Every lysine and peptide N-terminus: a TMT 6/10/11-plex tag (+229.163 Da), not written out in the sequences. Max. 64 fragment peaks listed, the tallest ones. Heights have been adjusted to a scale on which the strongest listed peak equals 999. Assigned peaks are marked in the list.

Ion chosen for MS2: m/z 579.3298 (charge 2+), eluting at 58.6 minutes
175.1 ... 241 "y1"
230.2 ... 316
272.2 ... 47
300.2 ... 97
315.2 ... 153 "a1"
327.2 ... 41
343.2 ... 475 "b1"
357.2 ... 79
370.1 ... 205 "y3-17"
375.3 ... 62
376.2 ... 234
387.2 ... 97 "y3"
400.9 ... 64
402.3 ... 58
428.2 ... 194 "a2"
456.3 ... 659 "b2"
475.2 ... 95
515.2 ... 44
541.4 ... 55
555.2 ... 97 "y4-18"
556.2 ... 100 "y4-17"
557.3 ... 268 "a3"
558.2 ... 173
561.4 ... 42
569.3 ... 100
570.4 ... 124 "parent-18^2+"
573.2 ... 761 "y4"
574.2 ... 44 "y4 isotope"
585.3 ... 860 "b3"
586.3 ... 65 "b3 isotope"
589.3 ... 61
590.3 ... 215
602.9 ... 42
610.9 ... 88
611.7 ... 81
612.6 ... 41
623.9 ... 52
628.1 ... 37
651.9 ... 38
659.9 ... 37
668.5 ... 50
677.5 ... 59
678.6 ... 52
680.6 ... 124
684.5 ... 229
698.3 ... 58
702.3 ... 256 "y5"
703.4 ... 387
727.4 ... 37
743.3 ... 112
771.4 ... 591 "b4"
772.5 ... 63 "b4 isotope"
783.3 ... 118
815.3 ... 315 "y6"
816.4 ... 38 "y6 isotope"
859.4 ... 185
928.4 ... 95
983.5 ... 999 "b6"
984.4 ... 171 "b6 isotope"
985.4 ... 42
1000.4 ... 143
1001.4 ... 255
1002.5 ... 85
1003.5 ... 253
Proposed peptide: LLEWPDR - 98%
Modifications: only the fixed ones
Precursor error: +0.6 ppm
Bond coverage: 5 of 6
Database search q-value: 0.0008
Protein match: Protein FAM193B (FAM193B, Q96PV7)
Observed mass: 1156.645 Da
Residues whose order the peaks leave open: P5-D6

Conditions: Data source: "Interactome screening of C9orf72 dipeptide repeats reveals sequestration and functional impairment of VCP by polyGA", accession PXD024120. The material is from Homo sapiens. The study maps the proximity interactomes of the five C9orf72 dipeptide repeat proteins (polyGA, polyGR, polyPR, polyPA, polyGP; 125 repeats) fused to BioID2 and overexpressed in HEK293T cells, compared with BioID2 alone. Biotinylated proteins were pulled down with streptavidin and quantified in triplicate by TMT multiplexing, and the polyGA–VCP interaction was followed up. Experimental condition: strain: HEK293T; material: cells; extract: streptavidin pull-down of biotinylated proteins; mixed conditions: BioID2 alone, BioID2-polyGP, -polyGA, -polyPA, -polyGR, -polyPR, pools. The protein sample was treated with trypsin for digestion. Which instrument and fragmentation? Orbitrap Fusion Lumos and CID. Fragment m/z values are accurate only to about 0.5.